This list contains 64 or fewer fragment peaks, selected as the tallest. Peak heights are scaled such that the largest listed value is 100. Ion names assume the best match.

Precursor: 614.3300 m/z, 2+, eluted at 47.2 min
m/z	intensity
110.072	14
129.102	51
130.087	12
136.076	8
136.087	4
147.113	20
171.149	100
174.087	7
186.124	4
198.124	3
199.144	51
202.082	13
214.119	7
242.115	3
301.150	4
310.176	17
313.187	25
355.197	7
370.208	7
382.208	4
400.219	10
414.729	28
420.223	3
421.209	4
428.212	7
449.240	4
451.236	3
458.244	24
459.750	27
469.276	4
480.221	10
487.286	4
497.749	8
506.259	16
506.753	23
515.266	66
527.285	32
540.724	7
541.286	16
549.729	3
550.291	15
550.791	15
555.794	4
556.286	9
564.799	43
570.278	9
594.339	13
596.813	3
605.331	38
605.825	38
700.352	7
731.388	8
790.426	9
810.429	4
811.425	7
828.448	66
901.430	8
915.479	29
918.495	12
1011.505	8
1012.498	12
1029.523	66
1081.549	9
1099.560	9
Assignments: 147.11 y1 +K | 310.18 y2 +Y | 594.34 y4 +RQ | 731.39 y5 +H | 828.45 y6 +P | 414.73 y6++ | 915.48 y7 +S | 458.24 y7++ | 1029.52 y8 +N | 515.27 y8++ | 564.80 y9++ +V | 199.14 b2 +VV | 313.19 b3 +N | 400.22 b4 +S | 790.43 b7 +PHR | 918.50 b8 +Q | 459.75 b8++ | 1081.55 b9 +Y | 541.29 b9++ | 129.10 y1-H2O | 130.09 y1-NH3 | 420.22 y3-H2O | 421.21 y3-NH3 | 811.43 y6-NH3 | 449.24 y7-H2O++ | 1011.51 y8-H2O | 1012.50 y8-NH3 | 506.26 y8-H2O++ | 506.75 y8-NH3++ | 555.79 y9-H2O++ | 556.29 y9-NH3++ | 382.21 b4-H2O | 451.24 b8-NH3++ | 171.15 a2 | 605.33 precursor-H2O++ | 605.83 precursor-NH3++ | 174.09 int NS-CO | 186.12 int VN-CO | 202.08 int NS | 214.12 int VN | 301.15 int VNS | 110.07 imm(H) | 136.08 imm(Y)
Possible identities: {"VVNSPHRQYK": "90%"}
PTMs: none
Calculated mass: 1226.6520 Da
Intensity explained: 85%
Cleavages seen: 9 of 9
From protein: Solute carrier family 25 member 32 (SLC25A32, Q9H2D1)
Organism: Homo sapiens
Precursor neutral mass: 1226.645 Da
Stretches of unproven order: none

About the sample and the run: Taxon: Homo sapiens. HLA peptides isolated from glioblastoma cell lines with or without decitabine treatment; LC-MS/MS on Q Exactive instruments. Recorded for this sample: material: glioblastoma cell line cells. Fragmentation type: HCD.